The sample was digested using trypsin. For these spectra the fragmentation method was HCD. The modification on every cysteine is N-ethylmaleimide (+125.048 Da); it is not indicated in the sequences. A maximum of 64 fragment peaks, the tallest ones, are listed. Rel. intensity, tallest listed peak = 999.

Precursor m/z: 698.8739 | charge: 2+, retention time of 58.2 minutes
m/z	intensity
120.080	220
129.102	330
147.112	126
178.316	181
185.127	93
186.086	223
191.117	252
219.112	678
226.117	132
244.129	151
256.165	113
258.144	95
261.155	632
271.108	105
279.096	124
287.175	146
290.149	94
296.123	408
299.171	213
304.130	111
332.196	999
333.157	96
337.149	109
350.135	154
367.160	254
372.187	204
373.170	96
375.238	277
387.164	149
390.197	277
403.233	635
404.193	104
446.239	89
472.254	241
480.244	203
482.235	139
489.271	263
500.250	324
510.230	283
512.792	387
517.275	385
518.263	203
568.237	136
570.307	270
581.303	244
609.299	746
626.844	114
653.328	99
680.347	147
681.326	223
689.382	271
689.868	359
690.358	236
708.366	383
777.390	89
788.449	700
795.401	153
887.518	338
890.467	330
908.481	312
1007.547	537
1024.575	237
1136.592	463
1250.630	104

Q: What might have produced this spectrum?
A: SGLN(deam)HVVSLVENK (prob. 99%)

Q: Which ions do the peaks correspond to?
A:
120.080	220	none
129.102	330	y1-H2O
147.112	126	y1
178.316	181	none
185.127	93	none
186.086	223	none
191.117	252	none
219.112	678	none
226.117	132	none
244.129	151	y2-NH3
256.165	113	none
258.144	95	b3
261.155	632	y2
271.108	105	none
279.096	124	none
287.175	146	none
290.149	94	none
296.123	408	none
299.171	213	none
304.130	111	none
332.196	999	none
333.157	96	none
337.149	109	none
350.135	154	none
367.160	254	none
372.187	204	y3-H2O
373.170	96	b4
375.238	277	none
387.164	149	none
390.197	277	y3
403.233	635	none
404.193	104	none
446.239	89	none
472.254	241	none
480.244	203	none
482.235	139	a5
489.271	263	y4
500.250	324	none
510.230	283	b5
512.792	387	y9++
517.275	385	none
518.263	203	none
568.237	136	none
570.307	270	y10++
581.303	244	a6
609.299	746	b6
626.844	114	y11++
653.328	99	none
680.347	147	none
681.326	223	none
689.382	271	y6
689.868	359	prec-H2O++
690.358	236	prec-NH3++
708.366	383	b7
777.390	89	b8-H2O
788.449	700	y7
795.401	153	b8
887.518	338	y8
890.467	330	b9-H2O
908.481	312	b9
1007.547	537	b10
1024.575	237	y9
1136.592	463	b11
1250.630	104	b12

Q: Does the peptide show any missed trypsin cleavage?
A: No, none.

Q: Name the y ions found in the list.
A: y1, y2, y3, y4, y6, y7, y8, y9, y10 and y11.